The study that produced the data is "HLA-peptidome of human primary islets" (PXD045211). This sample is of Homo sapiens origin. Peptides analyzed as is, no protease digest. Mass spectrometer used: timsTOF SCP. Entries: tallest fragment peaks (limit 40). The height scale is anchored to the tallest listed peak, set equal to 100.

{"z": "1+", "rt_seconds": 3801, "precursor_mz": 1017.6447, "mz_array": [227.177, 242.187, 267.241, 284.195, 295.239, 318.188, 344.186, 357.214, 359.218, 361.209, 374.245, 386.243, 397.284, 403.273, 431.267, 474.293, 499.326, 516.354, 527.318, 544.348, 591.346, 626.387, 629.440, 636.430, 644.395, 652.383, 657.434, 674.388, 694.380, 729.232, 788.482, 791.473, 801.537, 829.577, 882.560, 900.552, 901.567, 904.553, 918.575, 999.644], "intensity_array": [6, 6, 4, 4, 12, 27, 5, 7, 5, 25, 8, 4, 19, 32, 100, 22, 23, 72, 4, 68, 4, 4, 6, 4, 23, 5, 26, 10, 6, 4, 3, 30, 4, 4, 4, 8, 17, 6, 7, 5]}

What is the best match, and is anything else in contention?
1. ILFGLIKDV (0.99)

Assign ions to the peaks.
361.209 = y3 | 474.293 = y4 | 644.395 = y6 | 791.473 = y7 | 904.553 = y8 | 227.177 = b2 | 374.245 = b3 | 431.267 = b4 | 544.348 = b5 | 657.434 = b6 | 900.552 = b8 | 626.387 = y6-H2O | 403.273 = a4 | 516.354 = a5 | 629.440 = a6 | 242.187 = IK internal | 284.195 = GLI internal | 357.214 = IKD internal